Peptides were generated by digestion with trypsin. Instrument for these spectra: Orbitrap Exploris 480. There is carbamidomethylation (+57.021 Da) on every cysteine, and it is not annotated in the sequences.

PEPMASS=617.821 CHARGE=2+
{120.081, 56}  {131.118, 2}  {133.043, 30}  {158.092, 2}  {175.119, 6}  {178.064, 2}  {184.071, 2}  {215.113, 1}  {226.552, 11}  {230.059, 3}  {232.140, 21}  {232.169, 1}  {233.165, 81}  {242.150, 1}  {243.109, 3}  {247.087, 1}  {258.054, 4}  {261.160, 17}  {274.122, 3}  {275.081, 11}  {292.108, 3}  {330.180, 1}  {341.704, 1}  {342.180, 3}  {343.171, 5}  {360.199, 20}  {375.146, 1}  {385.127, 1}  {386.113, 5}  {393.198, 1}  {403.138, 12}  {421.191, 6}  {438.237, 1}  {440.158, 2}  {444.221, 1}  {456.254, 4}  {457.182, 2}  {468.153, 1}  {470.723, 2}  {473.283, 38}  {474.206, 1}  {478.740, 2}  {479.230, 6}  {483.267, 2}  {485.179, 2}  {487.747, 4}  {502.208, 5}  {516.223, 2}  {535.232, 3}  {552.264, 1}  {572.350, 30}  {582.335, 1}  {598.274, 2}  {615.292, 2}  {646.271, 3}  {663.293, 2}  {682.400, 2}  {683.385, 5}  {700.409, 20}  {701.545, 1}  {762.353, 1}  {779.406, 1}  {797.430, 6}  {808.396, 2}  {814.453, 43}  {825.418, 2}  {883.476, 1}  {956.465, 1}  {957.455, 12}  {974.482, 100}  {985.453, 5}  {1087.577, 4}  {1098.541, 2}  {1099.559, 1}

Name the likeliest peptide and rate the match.
FICNQVLQGR - firm

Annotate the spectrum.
{"imm F": 120.081, "imm C(cam)": 133.043, "y1-NH3": 158.092, "y1": 175.119, "y2-NH3": 215.113, "y2": 232.140, "a2": 233.165, "internal LQ": 242.150, "internal NQ": 243.109, "internal CN-CO": 247.087, "b2": 261.160, "internal IC": 274.122, "internal CN": 275.081, "y3-NH3": 343.171, "y3": 360.199, "a3": 393.198, "internal CNQ": 403.138, "b3": 421.191, "y4-NH3": 456.254, "y4": 473.283, "y8-NH3++": 479.230, "y8++": 487.747, "internal CNQV": 502.208, "internal ICNQ": 516.223, "b4": 535.232, "y5": 572.350, "b5-NH3": 646.271, "b5": 663.293, "y6-NH3": 683.385, "y6": 700.409, "b6": 762.353, "y7-NH3": 797.430, "y7": 814.453, "y8-NH3": 957.455, "y8": 974.482}

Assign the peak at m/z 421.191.
m/z: 421.191 | Ion: b3 | Description: the first 3 residues (FIC), charge 1+

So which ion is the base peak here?
Peak at m/z 974.482, assigned y8: the last 8 residues (CNQVLQGR), charge 1+.